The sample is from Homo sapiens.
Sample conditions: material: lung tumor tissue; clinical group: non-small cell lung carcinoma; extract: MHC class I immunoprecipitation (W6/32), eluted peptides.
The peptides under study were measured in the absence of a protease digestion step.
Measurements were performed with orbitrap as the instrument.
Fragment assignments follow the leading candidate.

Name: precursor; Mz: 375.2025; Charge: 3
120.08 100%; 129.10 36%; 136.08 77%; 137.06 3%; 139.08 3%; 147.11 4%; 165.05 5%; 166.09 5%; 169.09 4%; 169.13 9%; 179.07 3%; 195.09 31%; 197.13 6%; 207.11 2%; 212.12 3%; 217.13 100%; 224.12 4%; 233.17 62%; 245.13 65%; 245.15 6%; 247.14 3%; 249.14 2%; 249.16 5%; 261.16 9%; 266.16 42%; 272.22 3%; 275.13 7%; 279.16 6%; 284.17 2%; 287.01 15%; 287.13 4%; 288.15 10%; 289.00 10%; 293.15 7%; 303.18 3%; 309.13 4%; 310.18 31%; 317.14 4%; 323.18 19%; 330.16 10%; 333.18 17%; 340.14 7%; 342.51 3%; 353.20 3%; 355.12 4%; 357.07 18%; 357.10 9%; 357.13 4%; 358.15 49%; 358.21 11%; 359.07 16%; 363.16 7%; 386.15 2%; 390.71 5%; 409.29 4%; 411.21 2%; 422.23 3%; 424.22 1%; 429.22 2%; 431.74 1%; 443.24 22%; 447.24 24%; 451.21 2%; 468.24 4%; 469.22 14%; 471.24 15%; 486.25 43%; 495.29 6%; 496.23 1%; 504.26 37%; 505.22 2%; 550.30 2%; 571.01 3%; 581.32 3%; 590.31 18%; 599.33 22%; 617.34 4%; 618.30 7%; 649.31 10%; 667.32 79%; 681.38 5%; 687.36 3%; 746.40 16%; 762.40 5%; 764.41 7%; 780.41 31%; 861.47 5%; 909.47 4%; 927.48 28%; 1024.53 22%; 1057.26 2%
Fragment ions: 310.18 y2 | 447.24 y3 | 224.12 y3^2 | 504.26 y4 | 667.32 y5 | 780.41 y6 | 390.71 y6^2 | 927.48 y7 | 1024.53 y8 | 197.13 b2 | 293.15 y2-17 | 429.22 y3-18 | 486.25 y4-18 | 169.13 a2 | 323.18 int. GHK | 358.15 int. YGH | 358.21 int. PFI | 424.22 int. FIY | 471.24 int. IYGH | 120.08 immonium F | 136.08 immonium Y
Best hit: VPFIYGHKY
P(correct): 0.99
Mods: none
Elemental formula: C57H78N12O12
Cleavages seen: 7 of 8
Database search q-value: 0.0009
Protein's organism: Homo sapiens
Precursor neutral mass: 1122.586 Da
Order not fixed by the main ion series: K8-Y9